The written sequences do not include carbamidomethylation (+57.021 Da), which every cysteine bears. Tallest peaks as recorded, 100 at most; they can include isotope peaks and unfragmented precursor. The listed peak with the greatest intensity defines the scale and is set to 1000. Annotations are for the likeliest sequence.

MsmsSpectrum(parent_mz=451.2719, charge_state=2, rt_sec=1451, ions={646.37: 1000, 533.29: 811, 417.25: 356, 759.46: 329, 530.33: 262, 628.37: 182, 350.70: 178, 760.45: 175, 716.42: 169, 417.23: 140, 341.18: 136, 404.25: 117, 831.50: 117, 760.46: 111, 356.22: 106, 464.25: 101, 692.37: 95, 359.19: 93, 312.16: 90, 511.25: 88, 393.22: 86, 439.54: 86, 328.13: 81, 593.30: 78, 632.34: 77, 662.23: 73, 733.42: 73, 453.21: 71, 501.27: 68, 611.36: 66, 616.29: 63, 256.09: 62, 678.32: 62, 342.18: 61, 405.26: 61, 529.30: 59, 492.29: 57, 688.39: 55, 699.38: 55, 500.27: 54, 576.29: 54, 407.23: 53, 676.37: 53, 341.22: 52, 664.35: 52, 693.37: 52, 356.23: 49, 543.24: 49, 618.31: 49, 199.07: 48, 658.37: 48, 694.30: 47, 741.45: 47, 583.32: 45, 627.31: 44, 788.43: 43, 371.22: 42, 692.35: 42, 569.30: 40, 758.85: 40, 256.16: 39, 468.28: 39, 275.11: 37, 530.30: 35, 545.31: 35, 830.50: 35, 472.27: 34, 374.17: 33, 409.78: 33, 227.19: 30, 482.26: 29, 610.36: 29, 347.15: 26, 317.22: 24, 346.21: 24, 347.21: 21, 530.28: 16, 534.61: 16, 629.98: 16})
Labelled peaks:
317.22  y3 +GIK
404.25  y4 +S
533.29  y5 +E
646.37  y6 +I
759.46  y7 +I
830.50  y8 +A
256.16  b3 +AAI
628.37  y6-H2O
741.45  y7-H2O
371.22  y7-H2O^2+
407.23  y8-NH3^2+
356.22  internal IIE
405.26  y4 isotope
760.46  y7 isotope
First choice: AAIIESGIK (almost certain, 99%)
Modified residues: none
Chemical formula: C40H72N10O13
Theoretical neutral mass: 900.5280 Da
Precursor mass error: +1.3 ppm
Explained intensity: 39%
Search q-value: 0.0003
Neutral mass: 900.529 Da
Residues whose order the peaks leave open: G7-K9

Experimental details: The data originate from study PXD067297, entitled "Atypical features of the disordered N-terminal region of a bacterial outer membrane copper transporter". organism=Caulobacter vibrioides NA1000. The sample: strain: NA1000; medium: PYE. Protein cleavage by trypsin. Measured on timsTOF Pro.